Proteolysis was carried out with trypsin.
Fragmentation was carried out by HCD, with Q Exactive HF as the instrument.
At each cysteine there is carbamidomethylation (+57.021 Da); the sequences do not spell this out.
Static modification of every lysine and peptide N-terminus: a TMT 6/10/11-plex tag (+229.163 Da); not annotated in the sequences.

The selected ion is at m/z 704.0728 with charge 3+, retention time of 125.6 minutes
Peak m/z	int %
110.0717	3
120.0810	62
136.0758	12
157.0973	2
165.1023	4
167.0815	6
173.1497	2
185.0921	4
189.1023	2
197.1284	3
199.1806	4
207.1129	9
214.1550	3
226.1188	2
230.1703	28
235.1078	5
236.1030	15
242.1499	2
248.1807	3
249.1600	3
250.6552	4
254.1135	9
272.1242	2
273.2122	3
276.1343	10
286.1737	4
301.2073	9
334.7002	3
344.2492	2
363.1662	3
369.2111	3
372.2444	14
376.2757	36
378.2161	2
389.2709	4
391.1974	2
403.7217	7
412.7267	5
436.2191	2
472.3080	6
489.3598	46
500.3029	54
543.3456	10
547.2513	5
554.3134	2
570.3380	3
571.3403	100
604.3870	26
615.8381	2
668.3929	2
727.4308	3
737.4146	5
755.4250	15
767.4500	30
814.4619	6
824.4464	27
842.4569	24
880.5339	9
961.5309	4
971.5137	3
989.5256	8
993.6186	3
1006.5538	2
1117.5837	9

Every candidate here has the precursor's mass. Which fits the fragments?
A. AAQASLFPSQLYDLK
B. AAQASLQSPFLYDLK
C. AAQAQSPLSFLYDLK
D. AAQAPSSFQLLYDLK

D (AAQAPSSFQLLYDLK). Matched ions (b and y): 9 for A, 9 for B, 9 for C and 15 for D.

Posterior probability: 0.99
Matched peaks:
m/z 120.08: immonium F
m/z 136.08: immonium Y
m/z 157.10: internal PS-CO
m/z 167.08: internal PS-H2O
m/z 185.09: internal PS
m/z 207.11: internal SF-CO
m/z 214.16: internal QL-CO
m/z 230.17: cleaved tag
m/z 235.11: internal SF
m/z 242.15: internal QL
m/z 254.11: internal PSS-H2O
m/z 272.12: internal PSS
m/z 273.21: a1
m/z 276.13: internal FQ
m/z 301.21: b1
m/z 344.25: a2
m/z 363.17: internal SFQ
m/z 372.24: b2
m/z 376.28: y1
m/z 472.31: a3
m/z 489.36: y2
m/z 500.30: b3
m/z 543.35: a4
m/z 547.25: internal PSSFQ
m/z 554.31: b4-NH3
m/z 571.34: b4
m/z 604.39: y3
m/z 668.39: b5
m/z 727.43: a6
m/z 737.41: b6-H2O
m/z 755.43: b6
m/z 767.45: y4
m/z 814.46: a7
m/z 824.45: b7-H2O
m/z 842.46: b7
m/z 880.53: y5
m/z 961.53: a8
m/z 971.51: b8-H2O
m/z 989.53: b8
m/z 993.62: y6
m/z 1117.58: b9